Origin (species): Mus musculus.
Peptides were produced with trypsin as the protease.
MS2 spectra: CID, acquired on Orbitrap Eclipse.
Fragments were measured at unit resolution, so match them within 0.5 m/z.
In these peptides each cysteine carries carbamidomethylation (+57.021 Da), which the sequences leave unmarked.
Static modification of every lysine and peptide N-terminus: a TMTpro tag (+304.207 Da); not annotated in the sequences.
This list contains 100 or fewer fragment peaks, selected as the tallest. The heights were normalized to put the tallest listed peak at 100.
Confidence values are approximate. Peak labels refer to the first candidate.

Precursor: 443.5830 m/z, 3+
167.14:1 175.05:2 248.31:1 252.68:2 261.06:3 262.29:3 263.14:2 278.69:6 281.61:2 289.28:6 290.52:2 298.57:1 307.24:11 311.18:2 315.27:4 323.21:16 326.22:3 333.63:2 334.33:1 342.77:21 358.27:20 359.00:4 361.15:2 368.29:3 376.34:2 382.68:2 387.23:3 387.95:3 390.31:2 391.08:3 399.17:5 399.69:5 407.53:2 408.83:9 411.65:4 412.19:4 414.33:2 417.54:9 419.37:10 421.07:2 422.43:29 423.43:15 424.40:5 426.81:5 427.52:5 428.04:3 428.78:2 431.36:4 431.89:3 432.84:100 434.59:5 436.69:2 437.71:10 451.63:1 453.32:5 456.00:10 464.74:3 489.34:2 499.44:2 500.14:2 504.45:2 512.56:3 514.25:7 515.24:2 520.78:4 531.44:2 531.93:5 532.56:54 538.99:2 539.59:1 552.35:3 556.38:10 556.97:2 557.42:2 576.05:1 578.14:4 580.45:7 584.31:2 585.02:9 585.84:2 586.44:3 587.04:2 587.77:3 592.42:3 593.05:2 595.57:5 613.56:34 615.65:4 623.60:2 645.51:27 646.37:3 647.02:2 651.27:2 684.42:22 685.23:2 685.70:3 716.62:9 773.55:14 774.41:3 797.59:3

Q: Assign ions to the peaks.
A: 556.38 [y4]; 613.56 [y5]; 307.24 [y5²⁺]; 684.42 [y6]; 342.77 [y6²⁺]; 797.59 [y7]; 532.56 [b2]; 645.51 [b3]; 323.21 [b3²⁺]; 716.62 [b4]; 773.55 [b5]; 504.45 [a2]; 437.71 [precursor-H2O³⁺]; 646.37 [b3 M+1]; 685.23 [y6 M+1]; 774.41 [b5 M+1]

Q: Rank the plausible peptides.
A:
- RAIAGDEHR: 90%

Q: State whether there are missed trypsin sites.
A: Uncut after R1; total 1.

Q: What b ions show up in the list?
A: b2, b3, b4 and b5.

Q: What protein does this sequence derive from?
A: Serine/threonine-protein phosphatase 5 (Ppp5c, Q60676), residues 150 to 158.